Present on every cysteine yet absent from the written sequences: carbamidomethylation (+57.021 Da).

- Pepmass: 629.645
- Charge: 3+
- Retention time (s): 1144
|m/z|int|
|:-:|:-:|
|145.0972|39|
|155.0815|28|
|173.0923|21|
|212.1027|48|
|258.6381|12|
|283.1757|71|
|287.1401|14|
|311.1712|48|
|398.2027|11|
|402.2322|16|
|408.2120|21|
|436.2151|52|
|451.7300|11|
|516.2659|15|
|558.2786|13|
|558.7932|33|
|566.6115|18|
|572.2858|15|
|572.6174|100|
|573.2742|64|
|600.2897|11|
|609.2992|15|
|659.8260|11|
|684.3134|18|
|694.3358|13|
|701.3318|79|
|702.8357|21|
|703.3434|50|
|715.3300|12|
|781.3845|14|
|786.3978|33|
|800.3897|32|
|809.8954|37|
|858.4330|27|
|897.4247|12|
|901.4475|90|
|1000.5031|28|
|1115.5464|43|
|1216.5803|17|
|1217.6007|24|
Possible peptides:
  TAPGGVSTTN[Deamidated]VTVQHSSSR 0.99
Formula: C76H127N25O31 | Bonds covered: 10 of 18 | Species: Sordaria macrospora | Neutral mass: 1885.913 Da | Residues the ladder does not order: T1-A2, P3-V6, S7-T8, S16-R19
Labelled peaks: y(4) at 436.22 | y(5) at 573.27 | y(5)++ at 287.14 | y(6) at 701.33 | y(7) at 800.39 | y(8) at 901.45 | y(9) at 1000.50 | y(10) at 1115.55 | y(10)++ at 558.28 | y(11) at 1216.58 | y(13)++ at 702.84 | y(17)+++ at 572.29 | b(2) at 173.09 | y(6)-NH3 at 684.31 | y(11)-NH3++ at 600.29 | y(13)-NH3++ at 694.34 | b(2)-H2O at 155.08 | a(2) at 145.10 | int PGG at 212.10 | int PGGV at 311.17 | int PGGVS at 398.20

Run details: The sample derives from Sordaria macrospora. Sample details: strain: R19027 (wild type); genotype: wild type; genome: PRJNA391581; material: mycelium; time: 7 days; medium: BMM liquid medium; method: trypsin digestion, pH 8. Enzymatic digestion was performed using trypsin.